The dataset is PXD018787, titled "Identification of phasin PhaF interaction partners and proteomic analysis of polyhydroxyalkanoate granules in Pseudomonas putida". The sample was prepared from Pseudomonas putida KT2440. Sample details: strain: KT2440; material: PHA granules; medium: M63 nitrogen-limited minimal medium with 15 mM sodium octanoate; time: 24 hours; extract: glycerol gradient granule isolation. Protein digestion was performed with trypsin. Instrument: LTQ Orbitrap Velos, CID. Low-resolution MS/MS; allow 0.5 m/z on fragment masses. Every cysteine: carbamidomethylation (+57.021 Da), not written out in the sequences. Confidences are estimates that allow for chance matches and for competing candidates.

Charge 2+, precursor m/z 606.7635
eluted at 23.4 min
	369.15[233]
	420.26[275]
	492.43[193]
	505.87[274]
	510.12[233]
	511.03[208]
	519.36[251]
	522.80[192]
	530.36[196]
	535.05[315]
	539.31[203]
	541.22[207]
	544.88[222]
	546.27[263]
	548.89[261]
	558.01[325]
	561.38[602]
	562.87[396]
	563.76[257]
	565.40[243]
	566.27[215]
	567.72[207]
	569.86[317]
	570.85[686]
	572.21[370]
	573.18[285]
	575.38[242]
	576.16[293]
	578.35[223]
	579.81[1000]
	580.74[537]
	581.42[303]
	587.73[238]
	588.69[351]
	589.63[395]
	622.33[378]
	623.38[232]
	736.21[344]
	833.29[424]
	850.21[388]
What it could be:
* GTGFNNSDGTSR 0.99
Monoisotopic mass: 1211.5167 Da; Mass error: -3.5 ppm; Matched intensity: 15%; Bond coverage: 5 of 11; Measured neutral mass: 1211.512 Da
Interpreted peaks: 850.21 y8 or b9 | 622.33 y6 | 736.21 y7 | 535.05 y5 | 420.26 y4 | 578.35 y11++